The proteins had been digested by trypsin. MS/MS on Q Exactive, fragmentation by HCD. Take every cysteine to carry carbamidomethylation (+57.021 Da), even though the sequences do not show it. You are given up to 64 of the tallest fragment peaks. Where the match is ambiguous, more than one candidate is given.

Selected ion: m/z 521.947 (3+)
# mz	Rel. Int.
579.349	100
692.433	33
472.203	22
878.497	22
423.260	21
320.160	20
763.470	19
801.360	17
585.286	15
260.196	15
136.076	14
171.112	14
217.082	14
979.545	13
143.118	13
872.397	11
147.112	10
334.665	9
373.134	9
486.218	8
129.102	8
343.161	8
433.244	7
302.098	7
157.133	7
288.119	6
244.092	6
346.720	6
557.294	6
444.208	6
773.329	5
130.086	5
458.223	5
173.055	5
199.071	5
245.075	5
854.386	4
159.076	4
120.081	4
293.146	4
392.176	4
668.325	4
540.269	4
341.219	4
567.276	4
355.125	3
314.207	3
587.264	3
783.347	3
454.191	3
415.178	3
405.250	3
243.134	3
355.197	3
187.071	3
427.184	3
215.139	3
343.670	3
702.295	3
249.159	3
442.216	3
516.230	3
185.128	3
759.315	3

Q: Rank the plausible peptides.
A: VAGDEITDAIGVYLK [99%]

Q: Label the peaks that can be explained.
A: y1-H2O = 129.102, y1-NH3 = 130.086, imm Y = 136.076, a2 = 143.118, y1 = 147.112, int AI-CO = 157.133, int DA-CO = 159.076, b2 = 171.112, int GD = 173.055, int AI = 185.128, int DA = 187.071, int TD-H2O = 199.071, int IT = 215.139, int TD = 217.082, int EI = 243.134, int AGD = 244.092, int DE = 245.075, y2 = 260.196, int TDA = 288.119, int GDE = 302.098, int GVY = 320.160, int AIGV = 341.219, b4 = 343.161, y6²⁺ = 346.720, int AGDE = 373.134, y3-H2O = 405.250, int GDEI = 415.178, y3 = 423.260, int IGVY = 433.244, a5 = 444.208, b5-H2O = 454.191, b5 = 472.203, a6 = 557.294, b6-H2O = 567.276, y5 = 579.349, b6 = 585.286, b7-H2O = 668.325, y6 = 692.433, y7 = 763.470, b8-H2O = 783.347, b8 = 801.360, b9-H2O = 854.386, b9 = 872.397, y8 = 878.497, y9 = 979.545

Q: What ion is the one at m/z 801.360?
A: It is b8 at m/z 801.360: the first 8 residues (VAGDEITD), charge 1+.